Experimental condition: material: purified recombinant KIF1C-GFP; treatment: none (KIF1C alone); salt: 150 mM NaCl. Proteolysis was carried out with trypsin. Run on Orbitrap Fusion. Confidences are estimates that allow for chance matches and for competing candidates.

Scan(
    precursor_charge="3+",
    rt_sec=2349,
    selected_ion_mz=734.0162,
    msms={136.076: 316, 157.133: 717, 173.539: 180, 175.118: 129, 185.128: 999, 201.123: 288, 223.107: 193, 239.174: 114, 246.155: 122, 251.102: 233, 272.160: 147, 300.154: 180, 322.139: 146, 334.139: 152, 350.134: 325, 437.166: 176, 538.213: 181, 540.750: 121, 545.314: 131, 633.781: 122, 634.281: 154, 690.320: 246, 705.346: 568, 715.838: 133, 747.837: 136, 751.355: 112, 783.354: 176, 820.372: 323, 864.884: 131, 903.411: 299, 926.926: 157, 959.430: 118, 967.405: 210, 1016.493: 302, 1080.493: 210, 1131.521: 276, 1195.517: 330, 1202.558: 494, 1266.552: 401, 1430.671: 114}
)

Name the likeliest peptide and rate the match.
LAVTSYADIADLM(+15.99)DC(+57.02)GNKAR
How sure: secure, 99%

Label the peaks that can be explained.
y1 (175.118), y2 (246.155), y5 (545.314), y6 (705.346), y7 (820.372), y8 (967.405), y9 (1080.493), y9^2 (540.750), y10 (1195.517), y11 (1266.552), y11^2 (633.781), y12^2 (690.320), y13^2 (747.837), y14^2 (783.354), y15^2 (864.884), b2 (185.128), y8-64 (903.411), y9-64 (1016.493), y10-64 (1131.521), y11-64 (1202.558), y13-64 (1430.671), y13-64^2 (715.838), y14-64^2 (751.355), a2 (157.133), int VT (201.123), int SY-28 (223.107), int SY (251.102), int AVT (272.160), int ADI (300.154), int SYA (322.139), int YAD (350.134), int SYAD (437.166), Imm-Y (136.076), y11^2 isotope (634.281)

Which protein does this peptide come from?
Kinesin-like protein KIF1C (KIF1C, O43896), residues 184 to 203.

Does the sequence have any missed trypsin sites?
The enzyme failed to cut after K18, giving a count of 1.

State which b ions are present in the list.
b2.